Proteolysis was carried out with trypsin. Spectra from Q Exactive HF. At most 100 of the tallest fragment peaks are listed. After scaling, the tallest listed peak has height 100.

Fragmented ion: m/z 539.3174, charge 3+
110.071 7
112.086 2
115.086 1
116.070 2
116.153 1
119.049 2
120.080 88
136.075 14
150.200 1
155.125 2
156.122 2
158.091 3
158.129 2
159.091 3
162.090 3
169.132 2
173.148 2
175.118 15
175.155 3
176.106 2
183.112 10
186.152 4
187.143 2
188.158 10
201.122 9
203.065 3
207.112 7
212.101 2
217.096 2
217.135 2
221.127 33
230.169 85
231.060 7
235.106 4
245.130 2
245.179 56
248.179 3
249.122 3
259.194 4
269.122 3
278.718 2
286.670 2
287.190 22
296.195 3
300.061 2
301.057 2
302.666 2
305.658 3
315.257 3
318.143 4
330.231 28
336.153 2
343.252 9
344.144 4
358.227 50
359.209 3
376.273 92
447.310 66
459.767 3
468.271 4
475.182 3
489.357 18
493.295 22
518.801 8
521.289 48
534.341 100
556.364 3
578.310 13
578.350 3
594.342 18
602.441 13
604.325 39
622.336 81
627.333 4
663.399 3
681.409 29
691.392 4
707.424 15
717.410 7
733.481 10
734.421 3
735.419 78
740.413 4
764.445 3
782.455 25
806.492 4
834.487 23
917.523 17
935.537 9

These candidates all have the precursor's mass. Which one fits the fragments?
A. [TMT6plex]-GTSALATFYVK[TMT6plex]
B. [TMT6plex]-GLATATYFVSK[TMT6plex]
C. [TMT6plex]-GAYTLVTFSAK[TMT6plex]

Answer: C ([TMT6plex]-GAYTLVTFSAK[TMT6plex]). Matched b and y ion counts: 2 for A, 2 for B and 12 for C.

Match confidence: firm, 99%
Assignments: 376.273 (y1), 447.310 (y2), 534.341 (y3), 681.409 (y4), 782.455 (y5), 287.190 (b1), 358.227 (b2), 521.289 (b3), 622.336 (b4), 735.419 (b5), 834.487 (b6), 935.537 (b7), 663.399 (y4-H2O), 764.445 (y5-H2O), 604.325 (b4-H2O), 717.410 (b5-H2O), 917.523 (b7-H2O), 259.194 (a1), 330.231 (a2), 493.295 (a3), 594.342 (a4), 707.424 (a5), 806.492 (a6), 183.112 (internal VT-H2O), 201.122 (internal VT), 207.112 (internal AY-CO), 221.127 (internal TF-CO), 235.106 (internal AY), 249.122 (internal TF), 318.143 (internal AYT-H2O), 336.153 (internal AYT), 120.080 (F immonium), 136.075 (Y immonium), 230.169 (tag ion)